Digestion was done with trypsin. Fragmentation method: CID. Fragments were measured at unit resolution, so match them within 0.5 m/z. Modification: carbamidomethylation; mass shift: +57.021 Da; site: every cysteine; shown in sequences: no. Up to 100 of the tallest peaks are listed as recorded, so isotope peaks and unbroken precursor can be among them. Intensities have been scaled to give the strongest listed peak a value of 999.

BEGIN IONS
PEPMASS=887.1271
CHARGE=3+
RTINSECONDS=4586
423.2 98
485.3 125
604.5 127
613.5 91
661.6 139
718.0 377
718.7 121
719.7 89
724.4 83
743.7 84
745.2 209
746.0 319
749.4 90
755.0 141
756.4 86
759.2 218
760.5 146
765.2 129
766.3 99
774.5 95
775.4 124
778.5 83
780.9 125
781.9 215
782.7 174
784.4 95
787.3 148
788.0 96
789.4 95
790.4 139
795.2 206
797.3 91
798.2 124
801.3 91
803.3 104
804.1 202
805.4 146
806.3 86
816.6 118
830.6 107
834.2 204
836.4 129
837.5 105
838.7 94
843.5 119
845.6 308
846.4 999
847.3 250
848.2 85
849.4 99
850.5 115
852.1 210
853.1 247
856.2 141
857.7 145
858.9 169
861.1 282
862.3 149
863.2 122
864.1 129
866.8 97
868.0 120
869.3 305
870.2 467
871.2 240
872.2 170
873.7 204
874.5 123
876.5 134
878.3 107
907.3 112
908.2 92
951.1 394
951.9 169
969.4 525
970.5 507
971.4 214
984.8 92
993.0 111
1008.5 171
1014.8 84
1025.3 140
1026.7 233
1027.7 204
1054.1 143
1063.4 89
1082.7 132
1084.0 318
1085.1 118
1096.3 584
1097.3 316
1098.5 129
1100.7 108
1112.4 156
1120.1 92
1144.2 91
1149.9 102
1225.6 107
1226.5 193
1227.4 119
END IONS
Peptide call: HGN(+0.98)GQPEWFGPLIQQPLPSTVLSR [0.75]; HGNGQ(+0.98)PEWFGPLIQQPLPSTVLSR [0.05]
Observed mass: 2658.359 Da
Assigned peaks, assuming the first: [(846.4, "b15^2+"), (969.4, "y9"), (951.1, "b17^2+"), (718.0, "b13^2+"), (759.2, "y7"), (781.9, "b14^2+"), (907.3, "b8"), (1225.6, "y11"), (803.3, "y15^2+")]